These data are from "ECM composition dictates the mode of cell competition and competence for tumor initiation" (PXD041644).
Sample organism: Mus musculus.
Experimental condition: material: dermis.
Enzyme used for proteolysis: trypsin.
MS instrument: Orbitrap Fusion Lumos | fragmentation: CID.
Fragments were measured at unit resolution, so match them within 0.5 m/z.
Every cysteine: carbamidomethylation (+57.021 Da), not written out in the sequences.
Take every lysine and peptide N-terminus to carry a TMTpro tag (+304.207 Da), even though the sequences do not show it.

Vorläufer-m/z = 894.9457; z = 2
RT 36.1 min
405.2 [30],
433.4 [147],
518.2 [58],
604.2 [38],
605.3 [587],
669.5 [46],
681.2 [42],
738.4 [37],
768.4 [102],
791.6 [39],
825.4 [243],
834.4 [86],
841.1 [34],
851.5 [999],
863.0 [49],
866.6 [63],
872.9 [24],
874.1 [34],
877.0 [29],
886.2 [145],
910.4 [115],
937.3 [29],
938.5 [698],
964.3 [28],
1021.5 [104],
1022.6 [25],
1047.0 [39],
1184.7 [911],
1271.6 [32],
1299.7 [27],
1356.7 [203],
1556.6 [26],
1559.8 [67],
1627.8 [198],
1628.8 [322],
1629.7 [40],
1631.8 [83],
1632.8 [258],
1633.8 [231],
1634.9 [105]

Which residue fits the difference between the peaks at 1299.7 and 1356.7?
gap=57.0; residue=glycine (G); residue mass=57.0

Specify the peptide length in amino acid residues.
Residue count: 14.

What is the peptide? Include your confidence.
1. QGDYGIP(ox)GYGQTGR	90%

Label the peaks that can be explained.
y5 518.2, y6 681.2, y7 738.4, y8 851.5, y10 1021.5, y11 1184.7, y12 1299.7, y13 1356.7, b1 433.4, b3 605.3, b4 768.4, b5 825.4, b6 938.5, b9 1271.6, y8-NH3 834.4, a1 405.2, a6 910.4, p-H2O++ 886.2, y10 isotope 1022.6

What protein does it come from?
Collagen alpha-5(VI) chain (Col6a5, A6H584), residues 1682 to 1695.

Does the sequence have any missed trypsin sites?
None present.

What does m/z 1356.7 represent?
That's y13 at m/z 1356.7, in other words the last 13 residues (GDYGIPGYGQTGR), charge 1+.

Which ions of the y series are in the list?
y5, y6, y7, y8, y10, y11, y12 and y13.